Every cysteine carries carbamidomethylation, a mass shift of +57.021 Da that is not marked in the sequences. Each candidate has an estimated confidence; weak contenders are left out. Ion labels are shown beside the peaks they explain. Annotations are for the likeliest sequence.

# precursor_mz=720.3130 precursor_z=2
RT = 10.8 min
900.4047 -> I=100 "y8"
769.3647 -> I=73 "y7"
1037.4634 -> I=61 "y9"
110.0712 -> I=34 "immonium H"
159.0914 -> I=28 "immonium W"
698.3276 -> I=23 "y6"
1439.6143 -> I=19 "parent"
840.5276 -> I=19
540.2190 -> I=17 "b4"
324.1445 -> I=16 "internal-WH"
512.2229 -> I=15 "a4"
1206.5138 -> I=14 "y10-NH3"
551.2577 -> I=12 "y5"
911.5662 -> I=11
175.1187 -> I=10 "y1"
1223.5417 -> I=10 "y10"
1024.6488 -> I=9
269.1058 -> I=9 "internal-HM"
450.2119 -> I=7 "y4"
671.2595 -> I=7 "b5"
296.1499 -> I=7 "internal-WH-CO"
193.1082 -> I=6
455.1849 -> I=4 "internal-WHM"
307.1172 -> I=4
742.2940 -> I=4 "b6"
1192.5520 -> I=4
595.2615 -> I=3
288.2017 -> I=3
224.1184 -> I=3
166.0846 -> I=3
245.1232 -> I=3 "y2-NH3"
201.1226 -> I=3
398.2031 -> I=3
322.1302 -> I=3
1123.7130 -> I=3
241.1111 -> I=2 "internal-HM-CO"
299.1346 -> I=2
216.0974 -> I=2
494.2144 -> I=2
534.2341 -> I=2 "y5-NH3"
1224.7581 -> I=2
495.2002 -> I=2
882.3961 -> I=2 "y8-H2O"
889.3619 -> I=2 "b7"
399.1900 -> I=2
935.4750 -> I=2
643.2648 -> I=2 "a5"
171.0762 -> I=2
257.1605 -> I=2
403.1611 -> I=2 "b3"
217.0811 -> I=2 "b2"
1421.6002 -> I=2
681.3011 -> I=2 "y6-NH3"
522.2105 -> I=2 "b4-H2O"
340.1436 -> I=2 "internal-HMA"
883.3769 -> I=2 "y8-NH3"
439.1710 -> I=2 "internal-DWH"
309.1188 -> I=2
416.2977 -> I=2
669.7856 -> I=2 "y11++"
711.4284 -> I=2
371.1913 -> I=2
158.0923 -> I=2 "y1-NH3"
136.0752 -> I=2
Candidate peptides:
1. TDWHMAFTGMSR (99%)
Mods: none
Calculated mass: 1438.6122 Da
Explained intensity: 82%
Bond coverage: 9 of 11
Precursor neutral mass: 1438.611 Da
Stretches of unproven order: G9-S11

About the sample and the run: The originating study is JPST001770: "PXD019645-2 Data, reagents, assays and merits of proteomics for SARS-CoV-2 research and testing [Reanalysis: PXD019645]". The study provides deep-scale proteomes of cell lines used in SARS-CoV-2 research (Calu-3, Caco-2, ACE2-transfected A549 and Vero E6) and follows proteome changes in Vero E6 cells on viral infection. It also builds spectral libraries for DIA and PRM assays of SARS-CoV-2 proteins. The digesting enzyme was trypsin. Data acquired on Orbitrap Fusion Lumos.